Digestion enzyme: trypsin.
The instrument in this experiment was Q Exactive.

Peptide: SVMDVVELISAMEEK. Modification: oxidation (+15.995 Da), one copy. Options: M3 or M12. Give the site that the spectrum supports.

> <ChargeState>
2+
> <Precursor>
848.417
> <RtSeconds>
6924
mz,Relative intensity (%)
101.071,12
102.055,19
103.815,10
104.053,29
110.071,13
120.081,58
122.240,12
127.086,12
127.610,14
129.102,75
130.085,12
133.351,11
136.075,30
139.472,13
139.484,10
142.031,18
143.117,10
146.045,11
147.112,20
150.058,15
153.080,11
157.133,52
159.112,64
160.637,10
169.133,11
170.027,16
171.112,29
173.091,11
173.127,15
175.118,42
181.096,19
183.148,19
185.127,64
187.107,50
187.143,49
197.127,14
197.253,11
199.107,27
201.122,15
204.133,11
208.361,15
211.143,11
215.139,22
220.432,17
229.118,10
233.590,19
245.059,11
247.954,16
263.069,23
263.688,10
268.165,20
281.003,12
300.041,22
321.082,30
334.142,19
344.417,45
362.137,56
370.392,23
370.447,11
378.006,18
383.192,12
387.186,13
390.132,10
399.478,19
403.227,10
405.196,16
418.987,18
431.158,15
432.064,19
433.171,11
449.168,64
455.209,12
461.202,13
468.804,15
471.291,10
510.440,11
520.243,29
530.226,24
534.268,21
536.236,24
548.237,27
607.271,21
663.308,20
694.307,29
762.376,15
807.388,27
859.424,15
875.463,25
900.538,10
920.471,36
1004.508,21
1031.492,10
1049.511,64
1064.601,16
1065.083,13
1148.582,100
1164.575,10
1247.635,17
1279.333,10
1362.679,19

Ion evidence (b4+ at 449.168, y9+ at 1049.511 and y10+ at 1148.582) fits M3, not M12. The peptide is SVM(ox)DVVELISAMEEK; the site is M3.

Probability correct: 99%
Explained peaks:
- 1148.582: y10+
- 129.102: y1-H2O+
- 1049.511: y9+
- 449.168: b4+
- 159.112: a2+
- 362.137: int(VM(ox)D)
- 187.107: b2+
- 920.471: y8+
- 520.243: a5+
- 694.307: y6+
- 104.053: immonium M
- 548.237: b5+
- 807.388: y7+
- 536.236: y4+
- 530.226: b5-H2O+
- 607.271: y5+
- 147.112: y1+
- 1362.679: y12+
- 102.055: immonium E
- 334.142: b3+
- 405.196: y3+
- 431.158: b4-H2O+
- 387.186: y3-H2O+
- 461.202: int(VM(ox)DV)
- 130.085: y1-NH3+
- 390.132: int(MEE)